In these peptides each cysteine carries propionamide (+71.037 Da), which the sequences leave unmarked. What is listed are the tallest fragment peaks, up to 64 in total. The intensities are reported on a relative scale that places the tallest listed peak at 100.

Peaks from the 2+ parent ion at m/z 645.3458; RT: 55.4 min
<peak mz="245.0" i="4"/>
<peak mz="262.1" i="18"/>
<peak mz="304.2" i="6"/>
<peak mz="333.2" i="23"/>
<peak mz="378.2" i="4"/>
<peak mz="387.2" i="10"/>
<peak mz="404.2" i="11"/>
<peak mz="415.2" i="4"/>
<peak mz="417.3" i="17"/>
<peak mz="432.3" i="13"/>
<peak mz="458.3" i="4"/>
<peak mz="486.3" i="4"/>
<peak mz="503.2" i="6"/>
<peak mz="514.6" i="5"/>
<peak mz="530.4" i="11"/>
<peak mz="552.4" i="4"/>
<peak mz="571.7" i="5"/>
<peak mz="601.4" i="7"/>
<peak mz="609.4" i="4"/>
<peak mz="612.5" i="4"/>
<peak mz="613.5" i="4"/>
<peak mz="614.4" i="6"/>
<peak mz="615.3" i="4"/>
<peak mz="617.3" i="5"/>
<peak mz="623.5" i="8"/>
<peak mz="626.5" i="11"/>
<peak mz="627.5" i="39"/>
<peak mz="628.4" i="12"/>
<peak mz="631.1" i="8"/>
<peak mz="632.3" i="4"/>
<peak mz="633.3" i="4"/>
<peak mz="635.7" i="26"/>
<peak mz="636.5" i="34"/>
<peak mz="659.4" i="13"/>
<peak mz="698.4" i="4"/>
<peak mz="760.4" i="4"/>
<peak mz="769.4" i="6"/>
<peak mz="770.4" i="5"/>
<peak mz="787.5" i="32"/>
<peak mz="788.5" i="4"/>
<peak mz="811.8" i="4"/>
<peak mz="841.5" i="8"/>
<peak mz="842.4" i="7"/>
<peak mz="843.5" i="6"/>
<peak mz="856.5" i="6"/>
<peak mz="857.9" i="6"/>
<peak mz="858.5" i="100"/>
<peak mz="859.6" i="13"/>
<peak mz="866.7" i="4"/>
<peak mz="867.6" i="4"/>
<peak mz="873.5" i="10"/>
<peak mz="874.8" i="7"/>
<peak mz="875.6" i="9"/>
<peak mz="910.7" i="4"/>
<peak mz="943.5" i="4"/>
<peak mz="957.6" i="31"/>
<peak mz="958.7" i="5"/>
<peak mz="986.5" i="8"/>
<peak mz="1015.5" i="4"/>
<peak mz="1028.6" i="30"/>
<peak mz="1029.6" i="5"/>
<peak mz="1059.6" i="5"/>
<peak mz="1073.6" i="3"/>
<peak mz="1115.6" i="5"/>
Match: FNAVAQEIIER
P(correct): 99%
Modifications: none; Calculated monoisotopic mass: 1288.6776 Da; Precursor error: -0.4 ppm; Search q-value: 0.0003; Protein match: Protein translocase subunit SecA 1 (secA1, Q18CN0); Organism: Clostridioides difficile; Measured neutral mass: 1288.677 Da; Stretches of unproven order: F1-N2
Interpreted peaks: 245.0: b(2)-NH3; 262.1: b(2); 304.2: y(2); 333.2: b(3); 404.2: a(4); 415.2: b(4)-NH3; 417.3: y(3); 432.3: b(4); 486.3: b(5)-NH3; 503.2: b(5); 530.4: y(4); 636.5: precursor-H2O(2+); 659.4: y(5); 760.4: b(7); 769.4: y(6)-H2O; 787.5: y(6); 788.5: y(6) iso1; 841.5: y(7)-NH3; 856.5: b(8)-NH3; 858.5: y(7); 859.6: y(7) iso1; 873.5: b(8); 957.6: y(8); 958.7: y(8) iso1; 986.5: b(9); 1028.6: y(9); 1029.6: y(9) iso1; 1115.6: b(10)

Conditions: This sample is of Clostridioides difficile 630 origin. The study establishes 15N metabolic labeling for relative protein quantification in Clostridioides difficile 630Δerm. Cytosolic proteomes of cells grown in complex medium (BHI) and two minimal media (CDMM, CDCM), harvested in late exponential and early stationary phase in biological triplicates, were spiked with a 15N-labelled heavy standard and compared with label-free quantification (NSAF, LFQ). The sample: strain: 630Δerm; material: cells; extract: cytosolic protein fraction; medium: brain heart infusion (BHI) complex medium; time: late exponential phase; internal standard: 15N-labelled cells grown on 15N-CDCM. Cleavage enzyme: trypsin. For these measurements the instrument was LTQ Orbitrap Velos and fragmentation was done by CID. The fragment scans are low resolution (about ±0.5 m/z).